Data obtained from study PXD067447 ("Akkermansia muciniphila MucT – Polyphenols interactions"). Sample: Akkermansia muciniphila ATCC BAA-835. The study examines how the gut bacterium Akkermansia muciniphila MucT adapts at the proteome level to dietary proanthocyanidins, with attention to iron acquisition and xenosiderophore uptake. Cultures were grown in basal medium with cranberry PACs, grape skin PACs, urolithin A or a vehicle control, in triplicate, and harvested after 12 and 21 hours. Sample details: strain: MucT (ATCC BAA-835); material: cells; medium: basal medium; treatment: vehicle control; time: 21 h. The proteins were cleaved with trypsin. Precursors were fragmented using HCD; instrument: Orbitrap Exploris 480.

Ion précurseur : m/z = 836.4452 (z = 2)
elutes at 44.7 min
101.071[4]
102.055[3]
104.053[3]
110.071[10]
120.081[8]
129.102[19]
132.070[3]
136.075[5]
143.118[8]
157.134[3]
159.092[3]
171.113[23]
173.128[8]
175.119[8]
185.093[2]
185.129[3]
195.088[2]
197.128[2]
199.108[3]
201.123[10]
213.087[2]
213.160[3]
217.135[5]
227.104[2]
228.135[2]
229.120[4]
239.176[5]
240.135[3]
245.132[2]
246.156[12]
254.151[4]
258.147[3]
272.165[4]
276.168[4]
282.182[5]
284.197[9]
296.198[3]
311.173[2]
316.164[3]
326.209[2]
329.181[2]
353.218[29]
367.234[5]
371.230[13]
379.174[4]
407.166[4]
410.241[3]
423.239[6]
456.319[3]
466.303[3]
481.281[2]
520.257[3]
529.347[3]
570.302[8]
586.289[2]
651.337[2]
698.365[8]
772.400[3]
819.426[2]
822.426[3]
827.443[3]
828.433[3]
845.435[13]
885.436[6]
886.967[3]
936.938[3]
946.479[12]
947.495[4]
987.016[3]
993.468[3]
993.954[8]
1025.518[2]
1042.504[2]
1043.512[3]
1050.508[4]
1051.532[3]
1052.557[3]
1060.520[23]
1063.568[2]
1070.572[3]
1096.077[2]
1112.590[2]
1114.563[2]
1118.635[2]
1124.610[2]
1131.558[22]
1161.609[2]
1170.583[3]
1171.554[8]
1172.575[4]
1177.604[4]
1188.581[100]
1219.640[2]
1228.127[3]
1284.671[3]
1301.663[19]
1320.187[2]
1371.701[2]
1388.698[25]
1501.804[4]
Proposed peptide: VALSIGANTFQFFTR
Confidence in the match: 99%
Modified residues: none | Error: -1.3 ppm | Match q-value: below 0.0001 | Neutral mass: 1670.876 Da | Order not fixed by the main ion series: V1-A2
Ions assigned: 175.119 is y1+, 276.168 is y2+, 423.239 is y3+, 570.302 is y4+, 698.365 is y5+, 845.435 is y6+, 946.479 is y7+, 1060.520 is y8+, 1131.558 is y9+, 1188.581 is y10+, 1301.663 is y11+, 651.337 is y11++, 1388.698 is y12+, 171.113 is b2+, 284.197 is b3+, 371.230 is b4+, 1042.504 is y8-H2O+, 1170.583 is y10-H2O+, 1171.554 is y10-NH3+, 586.289 is y10-NH3++, 353.218 is b4-H2O+, 466.303 is b5-H2O+, 143.118 is a2+, 827.443 is parent-H2O++, 157.134 is internal AL-CO, 173.128 is internal LS-CO, 185.129 is internal AL, 201.123 is internal LS, 240.135 is internal SIG-H2O, 258.147 is internal SIG, 329.181 is internal SIGA, 101.071 is imm(Q), 120.081 is imm(F)